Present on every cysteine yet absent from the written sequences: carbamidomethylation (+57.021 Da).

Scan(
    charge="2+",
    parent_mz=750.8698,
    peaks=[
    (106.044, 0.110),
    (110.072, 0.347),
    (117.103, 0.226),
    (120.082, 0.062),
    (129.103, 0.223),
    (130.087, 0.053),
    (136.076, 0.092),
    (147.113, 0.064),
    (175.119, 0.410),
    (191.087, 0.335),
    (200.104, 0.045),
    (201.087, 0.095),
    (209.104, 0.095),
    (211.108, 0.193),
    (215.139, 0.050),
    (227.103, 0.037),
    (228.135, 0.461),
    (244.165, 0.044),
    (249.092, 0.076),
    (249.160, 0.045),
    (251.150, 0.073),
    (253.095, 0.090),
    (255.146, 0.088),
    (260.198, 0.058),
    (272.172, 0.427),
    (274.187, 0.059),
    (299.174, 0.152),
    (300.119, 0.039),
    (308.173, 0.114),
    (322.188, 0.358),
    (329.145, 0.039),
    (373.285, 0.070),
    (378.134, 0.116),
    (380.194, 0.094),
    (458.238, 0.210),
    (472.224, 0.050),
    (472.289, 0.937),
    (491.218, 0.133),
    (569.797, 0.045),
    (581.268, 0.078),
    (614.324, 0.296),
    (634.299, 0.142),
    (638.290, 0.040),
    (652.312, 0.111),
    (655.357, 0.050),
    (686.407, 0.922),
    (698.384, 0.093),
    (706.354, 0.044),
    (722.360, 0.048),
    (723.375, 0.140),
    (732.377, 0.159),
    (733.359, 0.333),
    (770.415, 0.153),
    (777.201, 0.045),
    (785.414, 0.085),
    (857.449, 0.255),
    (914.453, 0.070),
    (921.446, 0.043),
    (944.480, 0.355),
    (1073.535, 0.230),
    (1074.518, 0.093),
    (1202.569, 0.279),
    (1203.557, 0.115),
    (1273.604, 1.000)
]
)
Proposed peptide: VQAEESSGVGVGEPR (99%)
Modifications: none
Explained intensity: 40%
Organism: Streptomyces rimosus
Precursor neutral mass: 1499.725 Da
Residues the ladder does not order: V1-Q2, G8-V9, G10-V11, G12-E13
Peaks accounted for: y1 = 175.119, y2 = 272.172, y4 = 458.238, y6 = 614.324, y8 = 770.415, y9 = 857.449, y10 = 944.480, y11 = 1073.535, y12 = 1202.569, y13 = 1273.604, b2 = 228.135, b3 = 299.174, y2-NH3 = 255.146, b2-NH3 = 211.108, internal QAE = 329.145

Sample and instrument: Biological source: Streptomyces rimosus subsp. rimosus. Sample details: material: cells. Protease for the digest: trypsin. Spectrometer: Q Exactive HF. Processing: isotope clusters collapsed and converted to charge 1; other peaks left as measured.